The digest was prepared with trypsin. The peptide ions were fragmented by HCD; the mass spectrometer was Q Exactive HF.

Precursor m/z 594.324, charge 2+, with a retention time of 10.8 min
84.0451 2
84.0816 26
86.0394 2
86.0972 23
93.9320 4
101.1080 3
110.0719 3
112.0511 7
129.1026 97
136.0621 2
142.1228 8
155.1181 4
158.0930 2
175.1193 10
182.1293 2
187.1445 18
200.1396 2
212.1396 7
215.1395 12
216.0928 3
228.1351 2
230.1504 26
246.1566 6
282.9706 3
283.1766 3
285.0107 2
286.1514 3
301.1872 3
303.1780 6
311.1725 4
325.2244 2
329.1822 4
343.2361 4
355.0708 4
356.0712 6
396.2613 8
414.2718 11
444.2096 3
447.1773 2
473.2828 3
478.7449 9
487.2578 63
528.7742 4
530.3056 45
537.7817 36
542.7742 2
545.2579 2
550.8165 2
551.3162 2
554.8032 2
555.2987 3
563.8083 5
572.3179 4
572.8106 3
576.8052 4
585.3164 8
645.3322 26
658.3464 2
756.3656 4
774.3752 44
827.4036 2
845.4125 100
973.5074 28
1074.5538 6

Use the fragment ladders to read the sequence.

Taking the precursor at m/z 594.324 with its charge of 2+, we get a neutral mass of 1186.633 Da.

The y ions, taken from the C-terminus, build up from water plus a proton (19.018):
y1 175.1193: +156.1015 = R
y2 246.1566: +71.0373 = A
y3 303.1780: +57.0214 = G
y5 473.2828: +170.1048 = maybe A + V, or G + L/I; order not shown
y6 530.3056: +57.0228 = G
y7 645.3322: +115.0266 = D
y8 774.3752: +129.0430 = E
y9 845.4125: +71.0373 = A
y10 973.5074: +128.0949 = K
y11 1074.5538: +101.0464 = T
From the end of the y ladder to the whole peptide (MH+): 113.09 = L/I

From a start of one proton (1.007), the b ions read from the N-terminal end:
b2 215.1395: +214.1322 = maybe L/I + T; order not shown
b3 343.2361: +128.0966 = K
b4 414.2718: +71.0357 = A
b6 658.3464: +244.0746 = maybe D + E, or M(+15.99) + P; order not shown

Combined: LTKAEDG[170.1048 Da]GAR. These steps give only the mass of each gap. L stands for leucine or isoleucine, which have the same mass.

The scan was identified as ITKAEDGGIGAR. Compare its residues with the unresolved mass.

Gap 170.1048 -> GI (170.106)
The whole peptide comes to 1186.631 Da, against 1186.633 measured.

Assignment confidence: 0.99
Marked peaks: Imm-E-H2O at 84.0451, Imm-K-NH3 at 84.0816, Imm-L/I at 86.0972, Imm-K at 101.1080, y1-NH3 at 158.0930, y1 at 175.1193, a2 at 187.1445, int(KA) at 200.1396, int(TK-H2O) at 212.1396, b2 at 215.1395, int(GGI) at 228.1351, int(TK) at 230.1504, y2 at 246.1566, int(TKA-H2O) at 283.1766, y3-NH3 at 286.1514, int(TKA) at 301.1872, y3 at 303.1780, int(KAE-H2O) at 311.1725, b3-H2O at 325.2244, int(KAE) at 329.1822, b3 at 343.2361, b4-H2O at 396.2613, b4 at 414.2718, int(KAED) at 444.2096, y5 at 473.2828, y10-NH3^2 at 478.7449, y10^2 at 487.2578, y11-H2O^2 at 528.7742, y6 at 530.3056, y11^2 at 537.7817, precursor-H2O^2 at 585.3164, y7 at 645.3322, b6 at 658.3464, y8-H2O at 756.3656, y8 at 774.3752, y9-H2O at 827.4036, y9 at 845.4125, y10 at 973.5074, y11 at 1074.5538